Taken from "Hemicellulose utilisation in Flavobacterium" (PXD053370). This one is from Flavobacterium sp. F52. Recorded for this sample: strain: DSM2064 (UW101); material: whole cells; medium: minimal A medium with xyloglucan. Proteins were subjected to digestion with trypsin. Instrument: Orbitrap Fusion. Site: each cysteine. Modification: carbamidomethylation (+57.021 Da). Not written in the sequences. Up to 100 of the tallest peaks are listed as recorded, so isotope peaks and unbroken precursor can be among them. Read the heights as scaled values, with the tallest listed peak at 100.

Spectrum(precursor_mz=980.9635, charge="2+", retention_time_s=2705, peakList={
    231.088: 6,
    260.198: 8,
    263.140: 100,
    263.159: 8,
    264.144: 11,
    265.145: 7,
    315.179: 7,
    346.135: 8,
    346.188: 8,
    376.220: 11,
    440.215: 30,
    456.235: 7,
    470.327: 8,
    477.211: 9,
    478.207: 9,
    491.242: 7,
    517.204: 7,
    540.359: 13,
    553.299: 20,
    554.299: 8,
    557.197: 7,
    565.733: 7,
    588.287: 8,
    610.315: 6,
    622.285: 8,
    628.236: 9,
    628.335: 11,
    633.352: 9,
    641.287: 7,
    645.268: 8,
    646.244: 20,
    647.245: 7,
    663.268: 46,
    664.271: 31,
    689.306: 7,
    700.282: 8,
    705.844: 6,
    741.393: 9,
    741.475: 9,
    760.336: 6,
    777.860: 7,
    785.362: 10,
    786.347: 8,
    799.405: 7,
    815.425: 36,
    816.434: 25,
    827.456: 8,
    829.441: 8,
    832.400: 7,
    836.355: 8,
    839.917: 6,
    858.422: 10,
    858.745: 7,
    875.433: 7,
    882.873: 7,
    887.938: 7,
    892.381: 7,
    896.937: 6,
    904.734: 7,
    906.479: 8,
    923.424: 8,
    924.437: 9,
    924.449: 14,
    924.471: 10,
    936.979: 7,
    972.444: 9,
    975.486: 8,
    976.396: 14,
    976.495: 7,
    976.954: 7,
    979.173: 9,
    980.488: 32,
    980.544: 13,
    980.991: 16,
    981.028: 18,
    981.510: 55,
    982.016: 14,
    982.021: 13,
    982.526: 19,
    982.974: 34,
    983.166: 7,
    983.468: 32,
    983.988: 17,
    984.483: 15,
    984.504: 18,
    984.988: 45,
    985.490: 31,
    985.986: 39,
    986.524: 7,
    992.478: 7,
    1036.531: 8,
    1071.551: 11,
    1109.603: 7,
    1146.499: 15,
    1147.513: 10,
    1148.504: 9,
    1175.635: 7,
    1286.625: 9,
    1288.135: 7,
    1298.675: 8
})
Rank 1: NTNFDAPSEGLPINDLPF (0.90)
Modified residues: none | Mass error: -4.6 ppm | Intensity explained: 32% | Bond coverage: 8 of 17 | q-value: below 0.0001 | Residues whose order the peaks leave open: N1-F4, D5-A6, S8-E9, G10-L11, P12-N14, P17-F18
Marked peaks: y2 263.140 | y2 M+1 264.144 | y3 376.220 | internal PIND 440.215 | b4 477.211 | y4 491.242 | internal PINDL 553.299 | internal PINDL M+1 554.299 | b6-H2O 645.268 | b6-NH3 646.244 | b6-NH3 M+1 647.245 | b6 663.268 | b6 M+1 664.271 | b7 760.336 | y7 815.425 | y7 M+1 816.434 | precursor-NH3++ 972.444 | b9 976.396 | b11 1146.499 | y12 1298.675